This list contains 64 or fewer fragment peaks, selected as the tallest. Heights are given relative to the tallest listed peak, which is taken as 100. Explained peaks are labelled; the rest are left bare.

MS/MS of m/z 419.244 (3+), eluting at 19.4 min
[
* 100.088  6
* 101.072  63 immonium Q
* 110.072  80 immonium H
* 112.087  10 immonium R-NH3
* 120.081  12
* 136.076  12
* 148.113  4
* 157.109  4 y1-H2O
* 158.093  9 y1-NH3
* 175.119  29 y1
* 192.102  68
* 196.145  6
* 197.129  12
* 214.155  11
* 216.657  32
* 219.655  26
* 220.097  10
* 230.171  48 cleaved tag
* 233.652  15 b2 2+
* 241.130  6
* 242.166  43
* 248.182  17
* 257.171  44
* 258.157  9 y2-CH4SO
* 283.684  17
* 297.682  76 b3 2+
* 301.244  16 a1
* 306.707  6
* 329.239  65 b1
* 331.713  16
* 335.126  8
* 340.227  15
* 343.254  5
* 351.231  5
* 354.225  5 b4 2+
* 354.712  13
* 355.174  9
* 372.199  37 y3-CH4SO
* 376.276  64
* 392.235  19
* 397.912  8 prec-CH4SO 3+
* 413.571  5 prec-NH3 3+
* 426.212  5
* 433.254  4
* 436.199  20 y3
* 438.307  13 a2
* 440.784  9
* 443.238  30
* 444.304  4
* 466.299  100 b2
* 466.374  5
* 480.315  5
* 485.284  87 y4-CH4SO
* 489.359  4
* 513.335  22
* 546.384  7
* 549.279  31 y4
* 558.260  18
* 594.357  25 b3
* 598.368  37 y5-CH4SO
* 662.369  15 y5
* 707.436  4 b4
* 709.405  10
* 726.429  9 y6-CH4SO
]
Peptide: [+229.1629]-VHQILNM[+15.9949]R (0.99)
Theoretical neutral mass: 1254.7070 Da | Intensity explained: 57% | Backbone bonds with an ion: 6 of 7 | Organism: Rattus norvegicus | Observed mass: 1254.710 Da

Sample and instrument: The sample comes from Rattus norvegicus. The peptides come from proteins digested with trypsin. Fragmentation was carried out by HCD, with Q Exactive HF as the instrument.